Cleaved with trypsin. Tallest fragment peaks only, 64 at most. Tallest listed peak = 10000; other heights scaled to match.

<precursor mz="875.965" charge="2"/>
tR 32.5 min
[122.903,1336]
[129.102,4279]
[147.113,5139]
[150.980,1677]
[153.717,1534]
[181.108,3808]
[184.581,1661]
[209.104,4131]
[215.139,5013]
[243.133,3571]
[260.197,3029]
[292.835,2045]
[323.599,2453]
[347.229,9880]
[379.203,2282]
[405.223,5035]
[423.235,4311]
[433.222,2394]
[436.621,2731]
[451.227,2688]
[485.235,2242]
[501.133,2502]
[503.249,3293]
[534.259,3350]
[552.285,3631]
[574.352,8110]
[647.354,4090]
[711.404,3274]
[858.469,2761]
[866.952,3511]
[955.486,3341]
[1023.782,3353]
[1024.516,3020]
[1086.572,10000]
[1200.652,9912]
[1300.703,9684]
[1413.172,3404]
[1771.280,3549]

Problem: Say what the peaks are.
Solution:
y1-H2O 129.102
y1 147.113
internal AH-CO 181.108
internal AH 209.104
a2 215.139
b2 243.133
y2 260.197
y3 347.229
a4 423.235
b4-H2O 433.222
b4 451.227
b5-H2O 534.259
b5 552.285
y5 574.352
b6-H2O 647.354
y6 711.404
p-H2O²⁺ 866.952
y8-NH3 955.486
y9 1086.572
y11 1300.703

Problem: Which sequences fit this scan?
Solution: ELAHTINFNHNLSLK
Conf.: confident

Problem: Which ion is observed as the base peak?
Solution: What appears at m/z 1086.572 is y9, namely the last 9 residues (NFNHNLSLK), charge 1+.

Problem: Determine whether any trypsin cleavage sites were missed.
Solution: Missed sites: 0.